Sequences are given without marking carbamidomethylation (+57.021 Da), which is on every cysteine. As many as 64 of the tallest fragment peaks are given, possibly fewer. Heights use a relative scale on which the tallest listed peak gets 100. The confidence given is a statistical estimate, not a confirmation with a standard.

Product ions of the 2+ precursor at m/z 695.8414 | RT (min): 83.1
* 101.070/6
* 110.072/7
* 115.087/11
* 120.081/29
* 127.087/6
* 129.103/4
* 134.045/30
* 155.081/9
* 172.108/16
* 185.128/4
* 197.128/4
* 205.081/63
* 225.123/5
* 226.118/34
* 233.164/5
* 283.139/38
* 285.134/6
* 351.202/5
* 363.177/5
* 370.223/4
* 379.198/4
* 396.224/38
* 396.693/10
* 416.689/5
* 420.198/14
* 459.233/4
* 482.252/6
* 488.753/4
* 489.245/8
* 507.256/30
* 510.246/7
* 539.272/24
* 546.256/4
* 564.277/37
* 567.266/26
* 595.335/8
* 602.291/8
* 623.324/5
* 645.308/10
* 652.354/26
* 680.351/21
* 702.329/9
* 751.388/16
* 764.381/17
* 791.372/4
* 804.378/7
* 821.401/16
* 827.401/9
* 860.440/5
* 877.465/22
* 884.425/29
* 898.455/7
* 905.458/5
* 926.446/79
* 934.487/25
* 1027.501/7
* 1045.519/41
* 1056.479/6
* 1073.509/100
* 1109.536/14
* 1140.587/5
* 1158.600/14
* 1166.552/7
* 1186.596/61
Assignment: [Gln->pyro-Glu]-QLGPQGPQHFIAD 99%
Mods: cyclisation to pyroglutamate on the N-terminus | Molecular formula: C63H91N17O19 | Calculated mass: 1389.6677 Da | Precursor error: +0.4 ppm | Share of listed intensity explained: 71% | Bonds covered: 10 of 12 | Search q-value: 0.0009 | Precursor neutral mass: 1389.668 Da | Residues whose order the peaks leave open: Q1-L2, P7-Q8
Matched peaks: 134.045 = y1 | 205.081 = y2 | 602.291 = y5 | 827.401 = y7 | 884.425 = y8 | 1109.536 = y10 | 1166.552 = y11 | 225.123 = b2 | 379.198 = b4 | 507.256 = b5 | 564.277 = b6 | 926.446 = b9 | 1073.509 = b10 | 1186.596 = b11 | 489.245 = b5-H2O | 1056.479 = b10-NH3 | 197.128 = a2 | 351.202 = a4 | 898.455 = a9 | 1045.519 = a10 | 1158.600 = a11 | 127.087 = int. GP-CO | 155.081 = int. GP | 185.128 = int. IA | 226.118 = int. PQ | 283.139 = int. GPQ | 285.134 = int. HF | 363.177 = int. PQH | 396.224 = int. LGPQ | 420.198 = int. GPQH | 510.246 = int. PQHF | 645.308 = int. PQGPQH | 101.070 = Imm-Q | 110.072 = Imm-H | 120.081 = Imm-F

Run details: The sample under study is from Mus musculus. These peptides were analyzed without prior protease digestion. Mass spectrometer used: Q Exactive.